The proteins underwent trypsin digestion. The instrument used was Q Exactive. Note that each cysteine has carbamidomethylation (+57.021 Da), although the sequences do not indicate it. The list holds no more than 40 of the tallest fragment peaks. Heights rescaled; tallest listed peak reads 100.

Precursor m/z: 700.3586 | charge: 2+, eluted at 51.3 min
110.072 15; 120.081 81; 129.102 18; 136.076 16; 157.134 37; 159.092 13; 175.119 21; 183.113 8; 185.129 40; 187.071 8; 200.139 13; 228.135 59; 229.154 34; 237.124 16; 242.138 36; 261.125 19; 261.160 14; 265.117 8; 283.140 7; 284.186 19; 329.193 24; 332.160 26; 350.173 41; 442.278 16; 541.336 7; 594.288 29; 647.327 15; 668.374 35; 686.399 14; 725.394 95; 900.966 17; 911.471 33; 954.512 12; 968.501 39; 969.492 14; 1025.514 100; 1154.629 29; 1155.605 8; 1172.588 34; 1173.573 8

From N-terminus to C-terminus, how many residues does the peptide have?
Length: 14 residues.

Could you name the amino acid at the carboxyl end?
Arginine [R].

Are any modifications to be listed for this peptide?
No reportable modification.

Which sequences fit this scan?
1) AGVFGGWGPELGPR: firm

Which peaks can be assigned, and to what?
Imm-F 120.081
Imm-W 159.092
y1 175.119
a3 200.139
b3 228.135
y3 329.193
y4 442.278
y6 668.374
y7 725.394
y8 911.471
y9 968.501
y10 1025.514
y11 1172.588

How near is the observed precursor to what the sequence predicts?
The calculated value is m/z 700.3595, and the resulting error is -1.3 ppm.

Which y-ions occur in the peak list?
y1, y3, y4, y6, y7, y8, y9, y10 and y11.